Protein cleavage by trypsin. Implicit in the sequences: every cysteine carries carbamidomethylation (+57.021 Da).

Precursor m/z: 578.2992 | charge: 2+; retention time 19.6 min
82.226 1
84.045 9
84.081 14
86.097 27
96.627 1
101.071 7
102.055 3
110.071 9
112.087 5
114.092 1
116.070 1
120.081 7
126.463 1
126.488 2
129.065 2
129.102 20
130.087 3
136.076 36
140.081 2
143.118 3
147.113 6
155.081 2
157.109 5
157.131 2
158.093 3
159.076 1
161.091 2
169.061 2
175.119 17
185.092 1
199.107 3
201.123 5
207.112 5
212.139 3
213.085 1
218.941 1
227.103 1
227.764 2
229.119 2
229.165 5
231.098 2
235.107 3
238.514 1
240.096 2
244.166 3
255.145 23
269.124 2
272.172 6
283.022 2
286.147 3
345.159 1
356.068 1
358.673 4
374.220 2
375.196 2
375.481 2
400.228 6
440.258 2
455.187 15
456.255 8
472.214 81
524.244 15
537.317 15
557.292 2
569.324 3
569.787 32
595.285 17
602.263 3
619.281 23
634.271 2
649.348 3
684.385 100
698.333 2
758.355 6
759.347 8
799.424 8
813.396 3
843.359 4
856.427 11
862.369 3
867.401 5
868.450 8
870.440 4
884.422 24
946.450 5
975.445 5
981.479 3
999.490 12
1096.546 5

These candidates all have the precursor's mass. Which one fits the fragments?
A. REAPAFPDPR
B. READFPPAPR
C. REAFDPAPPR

B, READFPPAPR. Match counts for b and y ions: 8 for A, 15 for B and 12 for C.

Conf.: 99%
Identified fragments: imm. E-H2O 84.045 | imm. E 102.055 | imm. R-NH3 112.087 | imm. F 120.081 | y1-H2O+ 157.109 | y1-NH3+ 158.093 | y1+ 175.119 | y2-NH3+ 255.145 | b2-NH3+ 269.124 | y2+ 272.172 | b2+ 286.147 | b6++ 358.673 | y4+ 440.258 | b4-NH3+ 455.187 | b4+ 472.214 | y5+ 537.317 | parent-NH3++ 569.787 | b5-NH3+ 602.263 | b5+ 619.281 | y6+ 684.385 | b6-H2O+ 698.333 | y7+ 799.424 | b7+ 813.396 | a8+ 856.427 | b8-NH3+ 867.401 | y8+ 870.440 | b8+ 884.422 | b9+ 981.479 | y9+ 999.490